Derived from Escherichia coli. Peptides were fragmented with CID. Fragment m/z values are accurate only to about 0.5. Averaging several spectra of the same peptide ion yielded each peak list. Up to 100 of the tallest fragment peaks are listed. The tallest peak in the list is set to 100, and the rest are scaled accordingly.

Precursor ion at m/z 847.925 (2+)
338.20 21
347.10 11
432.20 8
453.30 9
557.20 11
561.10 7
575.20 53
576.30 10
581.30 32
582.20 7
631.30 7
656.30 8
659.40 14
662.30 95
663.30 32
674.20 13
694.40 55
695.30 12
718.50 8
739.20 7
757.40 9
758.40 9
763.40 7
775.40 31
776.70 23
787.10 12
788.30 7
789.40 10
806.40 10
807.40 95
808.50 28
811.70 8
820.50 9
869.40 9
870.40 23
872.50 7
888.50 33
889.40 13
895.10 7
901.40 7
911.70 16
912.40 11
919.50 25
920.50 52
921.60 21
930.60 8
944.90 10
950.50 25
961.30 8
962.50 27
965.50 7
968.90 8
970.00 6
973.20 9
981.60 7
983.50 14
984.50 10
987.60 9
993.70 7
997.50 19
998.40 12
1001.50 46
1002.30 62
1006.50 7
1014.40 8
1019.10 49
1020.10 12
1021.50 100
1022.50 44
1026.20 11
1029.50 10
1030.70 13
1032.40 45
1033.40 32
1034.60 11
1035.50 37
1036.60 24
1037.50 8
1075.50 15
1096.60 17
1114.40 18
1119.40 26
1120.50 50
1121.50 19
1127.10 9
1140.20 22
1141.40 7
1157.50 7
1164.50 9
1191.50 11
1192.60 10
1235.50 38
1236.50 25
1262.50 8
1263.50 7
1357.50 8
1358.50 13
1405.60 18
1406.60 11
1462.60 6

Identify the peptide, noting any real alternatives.
C[Carbamidomethyl]EGLDVTILLQDYR
Est. probability: 0.99

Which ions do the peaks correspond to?
338.20 y2, 347.10 b3, 432.20 a4, 453.30 y3, 557.20 b5-H2O, 561.10 y9^2, 575.20 b5, 576.30 b5+i, 581.30 y4, 582.20 y4+i, 656.30 b6-H2O, 674.20 b6, 694.40 y5, 695.30 y5+i, 757.40 b7-H2O, 775.40 b7, 789.40 y6-H2O, 807.40 y6, 808.50 y6+i, 870.40 b8-H2O, 888.50 b8, 889.40 b8+i, 920.50 y7, 921.60 y7+i, 983.50 b9-H2O, 984.50 b9-H2O+i, 1001.50 b9, 1021.50 y8, 1022.50 y8+i, 1096.60 b10-H2O, 1114.40 b10, 1120.50 y9, 1121.50 y9+i, 1235.50 y10, 1236.50 y10+i, 1357.50 b12, 1405.60 y12, 1406.60 y12+i

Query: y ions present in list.
y2, y3, y4, y5, y6, y7, y8, y9, y10 and y12.

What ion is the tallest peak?
It is y8 at m/z 1021.50: the last 8 residues (TILLQDYR), charge 1+.

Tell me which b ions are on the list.
b3, b5, b6, b7, b8, b9, b10 and b12.

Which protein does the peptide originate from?
Cyclopropane-fatty-acyl-phospholipid synthase (cfa, P0A9H7), residues 210 to 223.